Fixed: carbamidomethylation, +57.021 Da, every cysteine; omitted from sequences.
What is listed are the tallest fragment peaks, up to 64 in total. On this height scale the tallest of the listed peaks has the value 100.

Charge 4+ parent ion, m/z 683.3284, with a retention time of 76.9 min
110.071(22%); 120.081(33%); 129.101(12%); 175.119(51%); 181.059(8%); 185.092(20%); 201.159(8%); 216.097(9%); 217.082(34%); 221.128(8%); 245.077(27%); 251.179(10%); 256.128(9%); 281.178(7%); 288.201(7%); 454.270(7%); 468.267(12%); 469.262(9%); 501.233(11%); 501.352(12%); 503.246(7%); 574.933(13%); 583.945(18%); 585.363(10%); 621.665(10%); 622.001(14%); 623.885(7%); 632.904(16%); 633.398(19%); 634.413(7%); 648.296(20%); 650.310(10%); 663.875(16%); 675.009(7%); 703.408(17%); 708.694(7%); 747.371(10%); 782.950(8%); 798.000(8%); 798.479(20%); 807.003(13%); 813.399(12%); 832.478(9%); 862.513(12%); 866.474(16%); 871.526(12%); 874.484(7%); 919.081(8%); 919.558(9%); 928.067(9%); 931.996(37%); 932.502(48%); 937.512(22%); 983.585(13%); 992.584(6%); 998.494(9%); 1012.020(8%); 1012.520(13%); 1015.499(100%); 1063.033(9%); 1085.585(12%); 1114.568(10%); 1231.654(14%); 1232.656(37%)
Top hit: DEFTNTCPSDK(me2)EVEIAYSDVAK(me2)R - very weak
Observed mass: 2729.284 Da
Annotated peaks: 175.119 = y1 | 932.502 = y16(2+) isotope | 931.996 = y16(2+) | 217.082 = a2 | 120.081 = imm(F) | 245.077 = b2 | 937.512 = y8 | 703.408 = y6 | 866.474 = y7 | 622.001 = y16(3+) isotope | 1012.520 = y17(2+) isotope | 501.352 = y4 | 621.665 = y16(3+) | 251.179 = y4(2+) | 469.262 = y8(2+) | 1012.020 = y17(2+) | 708.694 = y18(3+) | 675.009 = y17(3+)

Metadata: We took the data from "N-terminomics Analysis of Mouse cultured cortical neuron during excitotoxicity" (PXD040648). Sample species: Mus musculus. RIPA lysates, acetone precipitation, reduction/alkylation, light/heavy formaldehyde dimethylation, 1:1 mixing, trypsin digestion, polyglycerol-aldehyde negative selection of N-terminal peptides (TAILS), SDB-RPS desalting, fractionation, LC-MS/MS on LTQ-Orbitrap. The sample: strain: C57BL/6; material: primary cortical neurons (embryonic, 7 days in vitro); medium: neurobasal medium with B27; extract: N-terminal peptide enrichment (TAILS); fraction: fraction 2. The proteins had been digested by trypsin. Instrument: LTQ Orbitrap (fragmentation by HCD).